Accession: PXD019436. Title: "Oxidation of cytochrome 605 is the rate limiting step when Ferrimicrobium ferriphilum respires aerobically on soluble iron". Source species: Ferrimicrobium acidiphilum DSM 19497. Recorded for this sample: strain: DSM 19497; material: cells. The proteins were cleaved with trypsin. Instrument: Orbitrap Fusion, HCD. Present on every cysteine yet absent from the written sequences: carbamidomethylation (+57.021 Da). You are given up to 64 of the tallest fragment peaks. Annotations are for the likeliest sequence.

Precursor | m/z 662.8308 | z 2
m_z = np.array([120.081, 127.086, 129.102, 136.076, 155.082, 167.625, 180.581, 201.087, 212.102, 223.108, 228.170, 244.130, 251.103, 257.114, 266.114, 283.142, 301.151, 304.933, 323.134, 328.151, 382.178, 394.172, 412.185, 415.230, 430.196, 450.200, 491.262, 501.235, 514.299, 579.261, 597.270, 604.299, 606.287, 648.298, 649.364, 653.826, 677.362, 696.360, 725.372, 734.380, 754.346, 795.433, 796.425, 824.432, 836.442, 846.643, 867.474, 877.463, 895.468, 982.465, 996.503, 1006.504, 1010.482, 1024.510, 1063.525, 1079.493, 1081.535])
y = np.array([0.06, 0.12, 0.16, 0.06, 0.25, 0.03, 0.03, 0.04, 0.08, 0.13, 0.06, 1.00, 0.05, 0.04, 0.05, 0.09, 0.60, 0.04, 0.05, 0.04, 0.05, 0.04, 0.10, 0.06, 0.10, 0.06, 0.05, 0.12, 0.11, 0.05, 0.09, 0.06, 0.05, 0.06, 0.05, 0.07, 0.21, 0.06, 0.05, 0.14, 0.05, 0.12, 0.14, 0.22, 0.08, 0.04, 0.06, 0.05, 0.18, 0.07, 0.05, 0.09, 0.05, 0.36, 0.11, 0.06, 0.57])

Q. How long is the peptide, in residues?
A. The peptide is 14 residues long.

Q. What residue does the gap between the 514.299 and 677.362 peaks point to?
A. Here the gap is 163.063, a match for tyrosine (Y) with its residue mass of 163.063.

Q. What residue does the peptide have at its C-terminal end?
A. It is alanine (A).

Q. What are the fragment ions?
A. 120.081 is F immonium | 127.086 is internal-GP-CO | 136.076 is Y immonium | 155.082 is internal-GP | 201.087 is internal-AE | 212.102 is internal-GPG | 228.170 is b2 | 244.130 is y3 | 283.142 is y4-H2O | 301.151 is y4 | 382.178 is internal-AYF | 412.185 is y5-H2O | 430.196 is y5 | 501.235 is y6 | 514.299 is b6 | 648.298 is y7 | 649.364 is a7 | 653.826 is precursor-H2O 2+ | 677.362 is b7 | 824.432 is b8 | 867.474 is a9 | 877.463 is b9-H2O | 895.468 is b9 | 1006.504 is b10-H2O | 1024.510 is b10 | 1063.525 is b11-H2O | 1081.535 is b11

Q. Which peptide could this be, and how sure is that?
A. VKGGTAYFAEGPGA
Estimated probability: 99%
Lower-ranked matches: none found

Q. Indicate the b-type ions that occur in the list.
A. b2, b6, b7, b8, b9, b10 and b11.

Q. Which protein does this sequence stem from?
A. Periplasmic oligopeptide-binding protein (oppA, A0A0D8FXN5), residues 54 to 67.

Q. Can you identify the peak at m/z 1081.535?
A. The peak at m/z 1081.535 is assigned to b11, which represents the first 11 residues (VKGGTAYFAEG), charge 1+.

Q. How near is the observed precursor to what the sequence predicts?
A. Taking 662.8302 as the calculated m/z, the error equals +0.9 ppm.